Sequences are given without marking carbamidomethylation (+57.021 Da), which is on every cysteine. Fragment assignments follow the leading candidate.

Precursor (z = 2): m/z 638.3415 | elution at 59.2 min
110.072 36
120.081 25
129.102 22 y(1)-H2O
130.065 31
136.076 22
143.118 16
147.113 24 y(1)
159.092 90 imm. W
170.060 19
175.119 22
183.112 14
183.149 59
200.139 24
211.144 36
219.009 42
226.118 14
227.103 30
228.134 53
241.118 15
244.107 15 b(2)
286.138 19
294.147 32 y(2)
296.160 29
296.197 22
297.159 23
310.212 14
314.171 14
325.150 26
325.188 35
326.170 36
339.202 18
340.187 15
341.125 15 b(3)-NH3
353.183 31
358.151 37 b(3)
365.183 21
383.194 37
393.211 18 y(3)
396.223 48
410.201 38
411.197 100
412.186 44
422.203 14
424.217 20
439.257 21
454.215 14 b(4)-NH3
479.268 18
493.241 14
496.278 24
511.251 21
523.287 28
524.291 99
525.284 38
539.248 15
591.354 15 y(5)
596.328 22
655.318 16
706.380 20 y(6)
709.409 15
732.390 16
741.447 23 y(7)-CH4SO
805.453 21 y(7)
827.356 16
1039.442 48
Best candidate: WGNIVDVVVM[Oxidation]K
Match confidence: 99%
Next best: none close
Modifications: oxidation on M10
Monoisotopic mass: 1274.6693 Da

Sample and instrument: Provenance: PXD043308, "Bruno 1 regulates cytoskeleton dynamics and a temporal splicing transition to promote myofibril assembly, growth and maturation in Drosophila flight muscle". Sample from Drosophila melanogaster. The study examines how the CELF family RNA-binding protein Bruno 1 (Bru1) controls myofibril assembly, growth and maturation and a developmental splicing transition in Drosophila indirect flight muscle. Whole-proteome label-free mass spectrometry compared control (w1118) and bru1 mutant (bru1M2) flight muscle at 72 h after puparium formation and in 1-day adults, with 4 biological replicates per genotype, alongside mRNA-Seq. Proteins were proteolysed with trypsin. Fragment spectra were generated by HCD and measured on Q Exactive HF.